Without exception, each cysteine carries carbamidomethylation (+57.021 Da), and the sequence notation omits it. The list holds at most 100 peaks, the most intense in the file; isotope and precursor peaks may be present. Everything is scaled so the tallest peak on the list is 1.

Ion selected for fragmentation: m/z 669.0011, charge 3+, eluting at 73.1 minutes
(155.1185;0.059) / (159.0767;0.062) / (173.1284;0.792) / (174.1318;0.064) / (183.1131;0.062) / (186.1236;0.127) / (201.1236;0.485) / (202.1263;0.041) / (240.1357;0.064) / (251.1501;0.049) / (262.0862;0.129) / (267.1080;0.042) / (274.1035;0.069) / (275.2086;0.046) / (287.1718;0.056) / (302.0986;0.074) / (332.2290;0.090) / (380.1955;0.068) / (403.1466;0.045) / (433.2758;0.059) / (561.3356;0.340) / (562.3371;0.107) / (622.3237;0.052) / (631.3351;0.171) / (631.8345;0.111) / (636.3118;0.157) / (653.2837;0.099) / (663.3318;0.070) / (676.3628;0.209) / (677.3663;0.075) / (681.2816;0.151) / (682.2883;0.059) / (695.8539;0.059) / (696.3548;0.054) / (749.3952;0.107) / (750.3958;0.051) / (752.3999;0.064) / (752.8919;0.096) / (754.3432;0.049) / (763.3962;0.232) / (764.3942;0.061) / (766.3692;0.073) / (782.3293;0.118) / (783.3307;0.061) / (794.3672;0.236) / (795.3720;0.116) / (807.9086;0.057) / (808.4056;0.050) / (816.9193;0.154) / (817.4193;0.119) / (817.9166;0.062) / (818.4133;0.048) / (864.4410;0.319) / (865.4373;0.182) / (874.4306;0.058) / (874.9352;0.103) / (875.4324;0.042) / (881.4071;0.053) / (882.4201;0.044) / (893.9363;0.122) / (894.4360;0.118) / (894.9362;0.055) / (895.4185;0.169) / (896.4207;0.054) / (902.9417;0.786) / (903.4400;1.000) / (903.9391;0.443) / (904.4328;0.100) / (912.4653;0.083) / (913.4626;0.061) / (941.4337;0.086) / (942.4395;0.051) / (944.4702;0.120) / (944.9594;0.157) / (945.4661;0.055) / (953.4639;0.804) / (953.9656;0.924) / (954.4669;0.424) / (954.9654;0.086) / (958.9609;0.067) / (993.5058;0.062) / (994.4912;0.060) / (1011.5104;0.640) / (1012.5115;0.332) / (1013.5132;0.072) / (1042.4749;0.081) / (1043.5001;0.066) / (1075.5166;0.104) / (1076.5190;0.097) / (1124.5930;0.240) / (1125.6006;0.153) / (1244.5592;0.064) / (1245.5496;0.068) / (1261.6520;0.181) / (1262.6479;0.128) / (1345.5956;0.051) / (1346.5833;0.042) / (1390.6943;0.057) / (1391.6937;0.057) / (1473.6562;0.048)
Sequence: VTGDELEHIFTSN[+0.9840]GATGKK (confidence 99%)
PTMs: deamidation on N13
Formula: C86H137N23O32
Calculated mass: 2003.9800 Da
Precursor mass error: +0.7 ppm
Matched intensity: 81%
Cleavages seen: 16 of 18
Protein: SAHS6 (RvY_02421-1, A0A1D1UJP0)
Residues: 145-163
Ions assigned: 275.2086: y2; 332.2290: y3; 433.2758: y4; 561.3356: y6; 676.3628: y7; 763.3962: y8; 864.4410: y9; 1011.5104: y10; 1124.5930: y11; 1261.6520: y12; 631.3351: y12++; 1390.6943: y13; 695.8539: y13++; 752.3999: y14++; 816.9193: y15++; 874.4306: y16++; 902.9417: y17++; 953.4639: y18++; 201.1236: b2; 881.4071: b8; 994.4912: b9; 993.5058: y10-H2O; 622.3237: y12-H2O++; 807.9086: y15-H2O++; 893.9363: y17-H2O++; 944.4702: y18-H2O++; 944.9594: y18-NH3++; 183.1131: b2-H2O; 240.1357: b3-H2O; 173.1284: a2; 663.3318: p-NH3+++; 159.0767: internal TG; 186.1236: internal GK; 251.1501: internal HI; 267.1080: internal EH; 274.1035: internal TGD; 287.1718: internal TGK; 302.0986: internal GDE; 380.1955: internal LEH; 403.1466: internal TGDE; 174.1318: a2 isotope; 202.1263: b2 isotope; 562.3371: y6 isotope; 631.8345: y12++ isotope; 677.3663: y7 isotope; 696.3548: y13++ isotope; 764.3942: y8 isotope; 808.4056: y15-H2O++ isotope; 817.4193: y15++ isotope; 817.9166: y15++ 2nd isotope; 818.4133: y15++ 3rd isotope; 865.4373: y9 isotope; 874.9352: y16++ isotope; 875.4324: y16++ 2nd isotope; 894.4360: y17-H2O++ isotope; 894.9362: y17-H2O++ 2nd isotope; 903.4400: y17++ isotope; 903.9391: y17++ 2nd isotope; 904.4328: y17++ 3rd isotope; 945.4661: y18-NH3++ isotope; 953.9656: y18++ isotope; 954.4669: y18++ 2nd isotope; 954.9654: y18++ 3rd isotope; 1012.5115: y10 isotope; 1013.5132: y10 2nd isotope; 1125.6006: y11 isotope; 1262.6479: y12 isotope; 1391.6937: y13 isotope

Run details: Organisms in this study: Ramazzottius varieornatus and Hypsibius exemplaris. Storage cells from 100 starved adults per replicate isolated in HBSS, filtered (35 µm), processed with iST kit (lysis, trypsin digestion); nanoLC C18 120 min gradient, Orbitrap Exploris 480 with FAIMS (CV -45/-60), DDA HCD. Recorded for this sample: material: storage cells; treatment: starved 48 h. enzyme=trypsin. Mass spectrometer Orbitrap Exploris 480, fragmentation HCD.